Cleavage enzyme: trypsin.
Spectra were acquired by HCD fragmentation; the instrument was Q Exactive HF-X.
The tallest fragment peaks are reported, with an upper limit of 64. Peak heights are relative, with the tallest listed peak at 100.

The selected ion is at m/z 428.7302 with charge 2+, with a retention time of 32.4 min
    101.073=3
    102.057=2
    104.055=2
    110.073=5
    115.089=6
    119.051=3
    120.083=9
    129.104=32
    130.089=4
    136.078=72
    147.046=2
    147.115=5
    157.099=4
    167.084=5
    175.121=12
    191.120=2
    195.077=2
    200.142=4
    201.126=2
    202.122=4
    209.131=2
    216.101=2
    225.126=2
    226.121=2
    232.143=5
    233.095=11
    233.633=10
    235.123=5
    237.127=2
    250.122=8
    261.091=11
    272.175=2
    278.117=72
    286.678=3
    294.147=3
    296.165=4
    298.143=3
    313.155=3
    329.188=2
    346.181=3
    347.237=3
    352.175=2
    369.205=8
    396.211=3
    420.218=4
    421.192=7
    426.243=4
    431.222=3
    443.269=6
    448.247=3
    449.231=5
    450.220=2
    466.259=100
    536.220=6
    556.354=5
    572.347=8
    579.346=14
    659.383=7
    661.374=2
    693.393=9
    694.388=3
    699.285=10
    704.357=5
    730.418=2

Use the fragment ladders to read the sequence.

The precursor has m/z 428.7302 and charge 2+, which gives a neutral mass of 855.446 Da.

The y series goes from the C-terminus, and its starting value is water plus a proton (19.018):
y1 175.121: +156.103 = R
y2 232.143: +57.022 = G
y3 369.205: +137.062 = H
y4 466.259: +97.054 = P
y5 579.346: +113.087 = L/I
y6 693.393: +114.047 = N
Whole peptide (MH+) minus the last y ion: 163.06 = Y

Match = YNIPHGR, mass (calc.) = 855.435 Da. Note that the steps do not separate L from I.

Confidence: 0.99
Fragment matches: immonium H (110.07) | immonium Y (136.08) | y1 (175.12) | y2 (232.14) | y4²⁺ (233.63) | internal-PH (235.12) | a2 (250.12) | b2-NH3 (261.09) | b2 (278.12) | y3-NH3 (352.18) | y3 (369.21) | precursor-NH3²⁺ (420.22) | y4-H2O (448.25) | y4-NH3 (449.23) | y4 (466.26) | y5 (579.35) | y6 (693.39)